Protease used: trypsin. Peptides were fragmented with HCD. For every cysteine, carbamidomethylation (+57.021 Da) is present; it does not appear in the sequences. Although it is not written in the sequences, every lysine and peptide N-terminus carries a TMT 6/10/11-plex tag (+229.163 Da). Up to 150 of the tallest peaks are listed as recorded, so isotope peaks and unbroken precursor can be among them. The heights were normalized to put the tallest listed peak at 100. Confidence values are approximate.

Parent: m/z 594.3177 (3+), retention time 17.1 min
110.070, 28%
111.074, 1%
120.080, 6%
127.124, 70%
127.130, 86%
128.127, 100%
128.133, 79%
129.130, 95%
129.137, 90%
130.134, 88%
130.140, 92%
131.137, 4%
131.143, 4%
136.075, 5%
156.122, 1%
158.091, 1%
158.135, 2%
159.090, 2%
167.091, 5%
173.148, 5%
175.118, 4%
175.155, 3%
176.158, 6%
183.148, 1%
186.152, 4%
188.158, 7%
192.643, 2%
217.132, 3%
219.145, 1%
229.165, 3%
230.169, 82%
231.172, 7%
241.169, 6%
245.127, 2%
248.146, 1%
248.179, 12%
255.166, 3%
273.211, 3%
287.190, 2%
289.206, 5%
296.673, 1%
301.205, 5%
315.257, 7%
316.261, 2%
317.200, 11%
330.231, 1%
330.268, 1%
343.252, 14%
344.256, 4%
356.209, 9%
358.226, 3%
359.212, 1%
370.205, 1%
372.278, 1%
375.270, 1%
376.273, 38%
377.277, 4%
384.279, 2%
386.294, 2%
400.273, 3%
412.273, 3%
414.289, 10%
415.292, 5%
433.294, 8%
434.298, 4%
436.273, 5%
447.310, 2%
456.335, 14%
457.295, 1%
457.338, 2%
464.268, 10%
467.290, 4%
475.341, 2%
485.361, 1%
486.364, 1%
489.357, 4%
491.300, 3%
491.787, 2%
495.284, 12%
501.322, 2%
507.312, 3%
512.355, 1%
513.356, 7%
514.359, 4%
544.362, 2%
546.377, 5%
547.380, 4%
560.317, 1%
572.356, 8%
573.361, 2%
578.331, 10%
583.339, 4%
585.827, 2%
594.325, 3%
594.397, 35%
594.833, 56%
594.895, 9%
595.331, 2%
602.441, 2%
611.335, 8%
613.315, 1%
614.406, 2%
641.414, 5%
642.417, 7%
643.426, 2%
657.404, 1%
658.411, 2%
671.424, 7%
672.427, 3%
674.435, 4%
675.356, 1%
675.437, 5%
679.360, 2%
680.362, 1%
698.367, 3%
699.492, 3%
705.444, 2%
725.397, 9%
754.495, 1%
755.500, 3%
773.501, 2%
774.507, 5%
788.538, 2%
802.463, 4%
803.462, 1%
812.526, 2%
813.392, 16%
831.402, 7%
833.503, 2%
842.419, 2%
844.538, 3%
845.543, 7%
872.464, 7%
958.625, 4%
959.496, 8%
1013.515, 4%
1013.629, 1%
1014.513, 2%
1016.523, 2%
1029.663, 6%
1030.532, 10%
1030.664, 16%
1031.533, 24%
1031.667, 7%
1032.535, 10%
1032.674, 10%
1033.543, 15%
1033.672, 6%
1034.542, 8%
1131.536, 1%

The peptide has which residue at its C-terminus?
Residue: lysine (K).

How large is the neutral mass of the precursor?
1779.931 Da, i.e. (m/z − 1.00728) × 3.

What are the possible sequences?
{"LTGAVMHYGN(+0.98)MK": 0.95}

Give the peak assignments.
376.273: y1, 507.312: y2, 679.360: y4, 842.419: y5, 343.252: b1, 501.322: b3, 572.356: b4, 671.424: b5, 802.463: b6, 315.257: a1, 544.362: a4, 643.426: a5, 110.070: immonium H, 136.075: immonium Y, 230.169: whole tag, 127.124: reporter, 127.130: reporter, 128.127: reporter, 128.133: reporter, 129.130: reporter, 129.137: reporter, 130.134: reporter, 130.140: reporter, 131.137: reporter, 131.143: reporter, 111.074: immonium H isotope, 231.172: whole tag isotope, 316.261: a1 isotope, 344.256: b1 isotope, 377.277: y1 isotope, 573.361: b4 isotope, 672.427: b5 isotope, 680.362: y4 isotope, 803.462: b6 isotope

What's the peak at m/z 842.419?
The ion y5 accounts for m/z 842.419: the last 5 residues (YGNMK), charge 1+.

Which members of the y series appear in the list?
y1, y2, y4 and y5.